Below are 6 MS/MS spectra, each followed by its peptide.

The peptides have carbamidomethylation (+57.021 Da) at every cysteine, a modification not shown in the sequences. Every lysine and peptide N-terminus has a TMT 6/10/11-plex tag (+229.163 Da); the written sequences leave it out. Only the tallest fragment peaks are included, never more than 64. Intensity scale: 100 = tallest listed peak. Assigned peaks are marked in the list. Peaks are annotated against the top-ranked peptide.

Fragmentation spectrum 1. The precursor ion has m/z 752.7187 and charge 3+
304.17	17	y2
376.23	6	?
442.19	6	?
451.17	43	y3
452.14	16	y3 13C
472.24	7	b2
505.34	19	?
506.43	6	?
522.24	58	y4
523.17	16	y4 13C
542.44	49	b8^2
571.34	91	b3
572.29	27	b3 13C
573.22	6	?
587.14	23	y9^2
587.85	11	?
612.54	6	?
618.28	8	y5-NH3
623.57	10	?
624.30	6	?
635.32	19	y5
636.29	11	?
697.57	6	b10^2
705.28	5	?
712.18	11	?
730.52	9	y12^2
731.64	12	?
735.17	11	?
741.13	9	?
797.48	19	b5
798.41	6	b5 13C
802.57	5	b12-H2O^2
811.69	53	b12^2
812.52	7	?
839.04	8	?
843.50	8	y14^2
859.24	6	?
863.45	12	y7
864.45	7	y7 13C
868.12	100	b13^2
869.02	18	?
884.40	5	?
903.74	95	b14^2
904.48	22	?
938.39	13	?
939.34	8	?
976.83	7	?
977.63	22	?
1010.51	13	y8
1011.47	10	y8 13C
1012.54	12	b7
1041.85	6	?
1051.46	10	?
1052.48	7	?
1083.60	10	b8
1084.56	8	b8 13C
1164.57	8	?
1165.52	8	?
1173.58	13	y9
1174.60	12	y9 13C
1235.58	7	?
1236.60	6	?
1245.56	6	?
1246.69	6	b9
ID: ELVPESQAYM(+15.99)DLLAFER - 0.99
PTMs: oxidation on M10 | Calculated monoisotopic mass: 2255.1347 Da | Cleavages seen: 11 of 16 | Order taken from the database: E1-L2, P4-E5, S6-Q7, D11-L12, E16-R17

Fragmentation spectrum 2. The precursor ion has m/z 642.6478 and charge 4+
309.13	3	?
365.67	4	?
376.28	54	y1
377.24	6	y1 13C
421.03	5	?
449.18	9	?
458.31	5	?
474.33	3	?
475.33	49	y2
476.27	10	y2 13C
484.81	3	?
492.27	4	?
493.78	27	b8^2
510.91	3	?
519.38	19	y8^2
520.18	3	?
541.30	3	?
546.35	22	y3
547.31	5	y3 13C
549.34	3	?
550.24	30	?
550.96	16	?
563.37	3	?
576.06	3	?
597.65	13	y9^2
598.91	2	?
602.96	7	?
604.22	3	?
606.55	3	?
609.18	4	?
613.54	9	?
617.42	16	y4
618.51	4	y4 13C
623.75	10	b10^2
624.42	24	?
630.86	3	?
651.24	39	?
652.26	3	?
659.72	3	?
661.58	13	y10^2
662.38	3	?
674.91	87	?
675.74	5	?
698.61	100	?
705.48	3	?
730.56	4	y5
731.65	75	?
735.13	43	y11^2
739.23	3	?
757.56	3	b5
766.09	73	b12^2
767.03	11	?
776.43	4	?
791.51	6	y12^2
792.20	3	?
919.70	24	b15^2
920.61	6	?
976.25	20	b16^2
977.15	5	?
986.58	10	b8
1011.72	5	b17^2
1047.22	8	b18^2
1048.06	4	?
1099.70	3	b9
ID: ALETLTGALFQRPPLIAAVK - 0.99
PTMs: only the fixed ones | Calculated monoisotopic mass: 2566.5616 Da | Cleavages seen: 11 of 19 | Source protein: H/ACA ribonucleoprotein complex subunit DKC1 (DKC1, O60832) | Protein positions: 172-191 | Order taken from the database: A1-L5, T6-A8, P13-L15

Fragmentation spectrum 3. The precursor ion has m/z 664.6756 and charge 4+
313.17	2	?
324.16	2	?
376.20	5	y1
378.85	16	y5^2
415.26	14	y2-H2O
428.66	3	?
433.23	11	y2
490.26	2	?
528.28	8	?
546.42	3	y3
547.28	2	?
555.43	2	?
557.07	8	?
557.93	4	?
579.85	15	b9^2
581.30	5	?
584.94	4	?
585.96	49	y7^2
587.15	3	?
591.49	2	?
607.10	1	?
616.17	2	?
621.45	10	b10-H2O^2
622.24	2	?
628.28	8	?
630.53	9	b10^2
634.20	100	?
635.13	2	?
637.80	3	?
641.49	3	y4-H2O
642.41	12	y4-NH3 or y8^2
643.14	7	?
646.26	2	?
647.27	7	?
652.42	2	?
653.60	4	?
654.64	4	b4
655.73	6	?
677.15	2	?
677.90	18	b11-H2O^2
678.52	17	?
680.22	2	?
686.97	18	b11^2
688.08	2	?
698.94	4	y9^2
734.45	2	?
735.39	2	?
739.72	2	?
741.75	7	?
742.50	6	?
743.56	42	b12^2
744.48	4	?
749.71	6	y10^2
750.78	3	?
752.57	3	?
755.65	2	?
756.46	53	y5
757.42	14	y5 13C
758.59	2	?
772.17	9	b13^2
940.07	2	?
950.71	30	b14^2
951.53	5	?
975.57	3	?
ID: VLLVGADNFTLLGKPLLGK - 0.99
PTMs: only the fixed ones | Calculated monoisotopic mass: 2654.6707 Da | Cleavages seen: 10 of 18 | Source protein: Large ribosomal subunit protein bL21m (MRPL21, Q7Z2W9) | Protein positions: 133-151 | Order taken from the database: V1-V4, G5-F9, P15-L16

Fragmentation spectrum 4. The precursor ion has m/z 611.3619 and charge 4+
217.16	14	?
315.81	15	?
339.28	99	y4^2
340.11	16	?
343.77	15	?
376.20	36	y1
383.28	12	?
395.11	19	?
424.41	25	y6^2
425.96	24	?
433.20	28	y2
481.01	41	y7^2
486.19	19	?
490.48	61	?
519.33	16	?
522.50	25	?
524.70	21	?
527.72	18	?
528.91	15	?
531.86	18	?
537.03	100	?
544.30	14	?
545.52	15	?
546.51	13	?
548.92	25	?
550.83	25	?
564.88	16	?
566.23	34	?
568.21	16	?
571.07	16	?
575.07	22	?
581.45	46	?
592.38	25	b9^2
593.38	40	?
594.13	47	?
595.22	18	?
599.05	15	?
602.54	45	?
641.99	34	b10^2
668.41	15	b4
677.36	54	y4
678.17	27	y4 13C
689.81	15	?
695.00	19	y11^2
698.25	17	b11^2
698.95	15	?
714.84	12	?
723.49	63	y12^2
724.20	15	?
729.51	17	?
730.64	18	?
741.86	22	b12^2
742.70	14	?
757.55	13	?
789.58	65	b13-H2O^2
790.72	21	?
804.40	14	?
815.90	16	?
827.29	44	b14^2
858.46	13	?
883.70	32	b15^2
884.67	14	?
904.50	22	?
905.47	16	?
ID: LPIDVTEGEVISLGLPFGK - 0.99
PTMs: only the fixed ones | Calculated monoisotopic mass: 2441.4187 Da | Cleavages seen: 12 of 18 | Source protein: Polypyrimidine tract-binding protein 1 (PTBP1, P26599) | Protein positions: 66-84 | Order taken from the database: L1-D4, V5-E7, P16-F17

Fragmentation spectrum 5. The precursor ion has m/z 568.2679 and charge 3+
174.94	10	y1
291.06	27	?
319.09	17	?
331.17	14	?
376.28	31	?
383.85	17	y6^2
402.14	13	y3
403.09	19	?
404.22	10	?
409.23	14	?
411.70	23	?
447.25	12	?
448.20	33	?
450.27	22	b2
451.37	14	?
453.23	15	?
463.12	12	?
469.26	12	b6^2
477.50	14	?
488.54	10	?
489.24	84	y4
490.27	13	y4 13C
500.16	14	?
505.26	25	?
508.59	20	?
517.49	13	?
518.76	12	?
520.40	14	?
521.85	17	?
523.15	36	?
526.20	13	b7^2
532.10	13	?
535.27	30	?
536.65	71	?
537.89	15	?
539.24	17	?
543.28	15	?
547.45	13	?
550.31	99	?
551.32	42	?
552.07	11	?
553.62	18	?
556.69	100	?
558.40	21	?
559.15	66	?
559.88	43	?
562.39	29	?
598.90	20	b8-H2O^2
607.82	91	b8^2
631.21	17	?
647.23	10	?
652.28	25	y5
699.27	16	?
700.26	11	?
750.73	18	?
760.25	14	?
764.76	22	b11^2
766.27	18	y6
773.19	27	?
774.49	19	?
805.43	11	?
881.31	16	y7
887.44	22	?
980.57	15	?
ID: GYENEDNYSNIR - 0.99
PTMs: only the fixed ones | Calculated monoisotopic mass: 1701.7797 Da | Cleavages seen: 7 of 11 | Source protein: Phosphatidylinositol-3,5-bisphosphate 3-phosphatase MTMR6 (MTMR6, Q9Y217) | Protein positions: 254-265 | Order taken from the database: G1-Y2, E3-E5, N10-I11

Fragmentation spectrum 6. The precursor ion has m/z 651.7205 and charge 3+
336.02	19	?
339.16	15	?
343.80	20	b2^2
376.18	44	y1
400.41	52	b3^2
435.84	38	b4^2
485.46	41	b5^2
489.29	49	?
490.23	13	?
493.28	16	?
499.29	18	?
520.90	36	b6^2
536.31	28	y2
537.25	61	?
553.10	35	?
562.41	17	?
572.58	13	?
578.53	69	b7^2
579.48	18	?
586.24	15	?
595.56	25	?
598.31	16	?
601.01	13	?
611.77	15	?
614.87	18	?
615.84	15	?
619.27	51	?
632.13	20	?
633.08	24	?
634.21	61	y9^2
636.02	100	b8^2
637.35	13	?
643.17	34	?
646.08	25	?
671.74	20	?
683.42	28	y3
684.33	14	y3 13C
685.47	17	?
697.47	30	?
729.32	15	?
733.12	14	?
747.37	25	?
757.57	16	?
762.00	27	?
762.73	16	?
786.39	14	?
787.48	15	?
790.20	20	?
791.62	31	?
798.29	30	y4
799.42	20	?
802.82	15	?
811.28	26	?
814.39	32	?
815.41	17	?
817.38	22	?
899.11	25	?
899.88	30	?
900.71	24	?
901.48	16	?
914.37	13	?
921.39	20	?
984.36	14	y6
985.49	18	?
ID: KVIAVADDFCK - 0.99
PTMs: only the fixed ones | Calculated monoisotopic mass: 1952.1374 Da | Cleavages seen: 9 of 10 | Source protein: Echinoderm microtubule-associated protein-like 4 (EML4, Q9HC35) | Protein positions: 802-812 | Order taken from the database: K1-V2

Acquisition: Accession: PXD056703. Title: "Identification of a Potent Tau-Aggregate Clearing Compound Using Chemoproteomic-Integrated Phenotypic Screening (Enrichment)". Organism of origin: Homo sapiens. Conditions of this sample: strain: SH-SY5Y; material: cell lysate; extract: streptavidin enrichment of probe-labelled proteins. Digestion of the proteins employed trypsin. MS instrument: Orbitrap Fusion Lumos | fragmentation: CID. Fragment tolerance: 0.5 m/z.